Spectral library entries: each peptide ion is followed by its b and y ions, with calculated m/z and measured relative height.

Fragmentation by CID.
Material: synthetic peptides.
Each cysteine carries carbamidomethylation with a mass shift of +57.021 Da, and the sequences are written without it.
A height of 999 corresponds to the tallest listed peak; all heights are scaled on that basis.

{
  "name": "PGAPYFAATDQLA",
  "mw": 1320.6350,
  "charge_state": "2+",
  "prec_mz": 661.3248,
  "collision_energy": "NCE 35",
  "peakList": [[226.119,64,"b3"],[331.198,32,"y3"],[446.225,226,"y4"],[486.235,644,"b5"],[547.272,773,"y5"],[618.309,838,"y6"],[633.303,580,"b6"],[689.346,354,"y7"],[704.340,709,"b7"],[775.377,999,"b8"],[836.415,676,"y8"],[876.425,387,"b9"],[991.452,64,"b10"],[1096.531,161,"y10"],[1119.510,451,"b11"]]
}

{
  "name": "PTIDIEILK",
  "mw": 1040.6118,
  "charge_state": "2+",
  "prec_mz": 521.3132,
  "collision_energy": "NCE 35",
  "peakList": [[199.108,190,"b2"],[260.197,40,"y2"],[312.192,30,"b3"],[373.281,80,"y3"],[427.219,160,"b4"],[502.324,80,"y4"],[540.303,30,"b5"],[615.408,200,"y5"],[669.345,60,"b6"],[730.435,500,"y6"],[782.429,80,"b7"],[843.519,999,"y7"],[895.513,40,"b8"],[944.566,390,"y8"]]
}

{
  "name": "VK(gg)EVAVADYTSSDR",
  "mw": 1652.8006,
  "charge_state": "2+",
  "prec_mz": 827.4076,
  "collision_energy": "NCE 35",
  "peakList": [[290.146,10,"y2"],[342.214,110,"b2"],[377.178,30,"y3"],[464.210,100,"y4"],[471.256,250,"b3"],[542.749,60,"y10^2+"],[565.258,140,"y5"],[570.325,280,"b4"],[641.362,270,"b5"],[728.321,300,"y6"],[740.430,509,"b6"],[777.873,140,"y13^2+"],[811.467,170,"b7"],[843.348,320,"y7"],[914.385,999,"y8"],[926.494,140,"b8"],[1013.453,500,"y9"],[1084.491,719,"y10"],[1089.557,80,"b9"],[1183.559,430,"y11"],[1190.605,70,"b10"],[1277.637,20,"b11"],[1312.602,559,"y12"],[1364.669,10,"b12"],[1479.696,30,"b13"]]
}

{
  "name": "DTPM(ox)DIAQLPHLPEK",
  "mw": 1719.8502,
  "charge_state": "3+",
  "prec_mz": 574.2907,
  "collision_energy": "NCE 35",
  "peakList": [[217.082,125,"b2"],[360.706,187,"y6^2+"],[417.248,125,"y7^2+"],[481.277,125,"y8^2+"],[516.795,375,"y9^2+"],[630.851,187,"y11^2+"],[704.369,250,"y12^2+"],[720.404,250,"y6"],[723.358,62,"b13^2+"],[752.895,999,"y13^2+"]]
}

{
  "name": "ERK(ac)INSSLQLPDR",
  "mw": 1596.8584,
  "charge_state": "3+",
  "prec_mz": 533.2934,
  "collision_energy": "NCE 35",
  "peakList": [[175.119,20,"y1"],[194.103,20,"y3^2+"],[250.645,20,"y4^2+"],[285.174,10,"b4^2+"],[286.151,20,"b2"],[290.146,20,"y2"],[314.674,110,"y5^2+"],[342.195,30,"b5^2+"],[371.216,160,"y6^2+"],[385.711,40,"b6^2+"],[387.199,929,"y3"],[414.732,60,"y7^2+"],[429.227,130,"b7^2+"],[456.257,10,"b3"],[458.248,60,"y8^2+"],[485.769,549,"b8^2+"],[500.283,629,"y4"],[515.270,320,"y9^2+"],[549.799,430,"b9^2+"],[569.341,50,"b4"],[606.341,769,"b10^2+"],[628.341,999,"y5"],[656.865,10,"y11^2+"],[683.383,50,"b5"],[712.381,40,"b12^2+"],[734.915,20,"y12^2+"],[741.425,190,"y6"],[770.416,40,"b6"],[828.457,60,"y7"],[857.448,110,"b7"],[915.489,30,"y8"],[970.532,80,"b8"],[1098.590,10,"b9"]]
}

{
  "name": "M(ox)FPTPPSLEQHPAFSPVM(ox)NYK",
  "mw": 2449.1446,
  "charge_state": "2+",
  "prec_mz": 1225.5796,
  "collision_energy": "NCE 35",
  "peakList": [[493.212,46,"b4"],[571.254,46,"y4"],[767.376,116,"y6"],[854.408,116,"y7"],[887.433,46,"b8"],[930.951,23,"y16^2+"],[979.477,999,"y17^2+"],[1001.476,46,"y8"],[1016.476,70,"b9"],[1070.995,46,"b19^2+"],[1072.513,46,"y9"],[1078.528,581,"y19^2+"],[1144.534,70,"b10"],[1152.062,93,"y20^2+"],[1169.566,534,"y10"],[1281.593,279,"b11"],[1306.625,93,"y11"],[1434.683,70,"y12"],[1449.683,23,"b13"],[1563.726,70,"y13"],[1596.752,93,"b14"],[1676.810,23,"y14"],[1683.784,70,"b15"],[1860.895,23,"y16"],[1957.948,139,"y17"]]
}

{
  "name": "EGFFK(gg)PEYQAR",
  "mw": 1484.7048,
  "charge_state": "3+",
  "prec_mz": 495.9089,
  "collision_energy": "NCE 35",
  "peakList": [[246.156,30,"y2"],[269.143,50,"y4^2+"],[374.215,70,"y3"],[382.190,999,"y6^2+"],[475.224,20,"b7^2+"],[481.208,30,"b4"],[503.259,190,"y7^2+"],[537.278,150,"y4"],[576.793,70,"y8^2+"],[620.785,20,"b9^2+"],[650.328,10,"y9^2+"],[666.321,40,"y5"],[723.346,20,"b5"],[763.373,170,"y6"]]
}

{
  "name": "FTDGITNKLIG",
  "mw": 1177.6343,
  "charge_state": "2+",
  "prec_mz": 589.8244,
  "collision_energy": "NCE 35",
  "peakList": [[189.123,90,"y2"],[249.123,30,"b2"],[364.150,30,"b3"],[421.172,20,"b4"],[430.302,30,"y4"],[495.766,440,"b9^2+"],[516.290,90,"y10^2+"],[534.256,230,"b5"],[544.345,290,"y5"],[552.308,999,"b10^2+"],[635.304,20,"b6"],[645.393,210,"y6"],[749.346,20,"b7"],[758.477,20,"y7"],[815.499,40,"y8"],[877.441,70,"b8"],[930.525,70,"y9"],[990.525,819,"b9"]]
}

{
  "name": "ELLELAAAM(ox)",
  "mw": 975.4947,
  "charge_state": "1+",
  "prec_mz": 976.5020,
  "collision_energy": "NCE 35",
  "peakList": [[356.218,40,"b3"],[379.165,50,"y4"],[485.261,20,"b4"],[492.249,80,"y5"],[598.345,40,"b5"],[621.291,40,"y6"],[669.382,290,"b6"],[734.375,60,"y7"],[740.419,689,"b7"],[811.456,999,"b8"]]
}

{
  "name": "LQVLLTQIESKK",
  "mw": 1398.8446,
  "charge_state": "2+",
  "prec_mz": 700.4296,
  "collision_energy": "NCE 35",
  "peakList": [[242.150,412,"b2"],[275.208,12,"y2"],[341.218,325,"b3"],[362.240,137,"y3"],[454.302,150,"b4"],[473.782,87,"y8^2+"],[491.282,112,"y4"],[530.324,62,"y9^2+"],[567.386,87,"b5"],[579.858,587,"y10^2+"],[604.366,162,"y5"],[627.377,12,"b11^2+"],[643.888,175,"y11^2+"],[668.434,112,"b6"],[732.425,175,"y6"],[796.493,50,"b7"],[833.473,999,"y7"],[909.577,62,"b8"],[946.557,774,"y8"],[1038.619,75,"b9"],[1059.641,812,"y9"],[1125.651,212,"b10"],[1158.709,749,"y10"],[1253.746,50,"b11"]]
}

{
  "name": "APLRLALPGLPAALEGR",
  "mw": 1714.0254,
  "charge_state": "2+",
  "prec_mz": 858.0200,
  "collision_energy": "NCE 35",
  "peakList": [[282.181,25,"b3"],[361.183,25,"y3"],[413.743,12,"y8^2+"],[438.282,137,"b4"],[442.253,25,"y9^2+"],[445.285,25,"b9^2+"],[474.267,50,"y4"],[501.827,25,"b10^2+"],[545.304,37,"y5"],[547.322,25,"y11^2+"],[550.353,50,"b11^2+"],[551.366,25,"b5"],[582.840,12,"y12^2+"],[585.872,50,"b12^2+"],[616.341,50,"y6"],[621.390,125,"b13^2+"],[622.404,150,"b6"],[639.382,37,"y13^2+"],[713.394,225,"y7"],[717.433,137,"y14^2+"],[735.488,337,"b7"],[742.453,50,"b15^2+"],[773.975,100,"y15^2+"],[822.501,137,"y16^2+"],[826.478,674,"y8"],[832.540,100,"b8"],[883.500,75,"y9"],[889.562,75,"b9"],[980.552,999,"y10"],[1002.646,337,"b10"],[1093.636,212,"y11"],[1099.699,25,"b11"],[1164.674,237,"y12"],[1170.736,75,"b12"],[1241.773,62,"b13"],[1277.758,362,"y13"],[1354.857,62,"b14"],[1483.900,400,"b15"],[1540.921,100,"b16"]]
}

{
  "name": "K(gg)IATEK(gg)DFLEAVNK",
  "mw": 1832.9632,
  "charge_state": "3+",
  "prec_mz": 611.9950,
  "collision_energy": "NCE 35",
  "peakList": [[216.134,10,"y4^2+"],[261.156,250,"y2"],[337.198,50,"y6^2+"],[356.229,340,"b2"],[360.224,130,"y3"],[410.732,50,"y7^2+"],[427.266,440,"b3"],[431.261,380,"y4"],[450.251,250,"b6^2+"],[468.245,50,"y8^2+"],[507.764,440,"b7^2+"],[528.314,220,"b4"],[560.304,999,"y5"],[581.299,579,"b8^2+"],[589.314,450,"y9^2+"],[637.841,350,"b9^2+"],[653.836,80,"y10^2+"],[657.357,270,"b5"],[673.388,829,"y6"],[702.362,340,"b10^2+"],[704.359,290,"y11^2+"],[737.880,400,"b11^2+"],[739.878,689,"y12^2+"],[787.415,549,"b12^2+"],[796.420,160,"y13^2+"],[820.456,559,"y7"],[844.436,110,"b13^2+"],[899.495,50,"b6"],[935.483,320,"y8"],[1014.521,90,"b7"],[1161.590,20,"b8"],[1177.621,20,"y9"],[1403.717,10,"b10"]]
}

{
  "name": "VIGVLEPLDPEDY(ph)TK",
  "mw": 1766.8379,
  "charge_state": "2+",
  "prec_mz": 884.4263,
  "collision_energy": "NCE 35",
  "peakList": [[270.181,30,"b3"],[369.250,70,"b4"],[482.334,90,"b5"],[491.190,20,"y3"],[579.242,20,"y9^2+"],[606.217,20,"y4"],[611.376,230,"b6"],[643.763,20,"y10^2+"],[700.305,20,"y11^2+"],[708.429,20,"b7"],[735.260,20,"y5"],[749.839,40,"y12^2+"],[778.350,80,"y13^2+"],[821.513,120,"b8"],[832.312,240,"y6"],[834.892,90,"y14^2+"],[936.540,110,"b9"],[947.339,140,"y7"],[1060.423,20,"y8"],[1157.476,999,"y9"],[1162.635,20,"b11"],[1277.662,10,"b12"],[1286.519,120,"y10"],[1399.603,240,"y11"],[1520.692,20,"b13"],[1555.693,20,"y13"],[1621.740,10,"b14"]]
}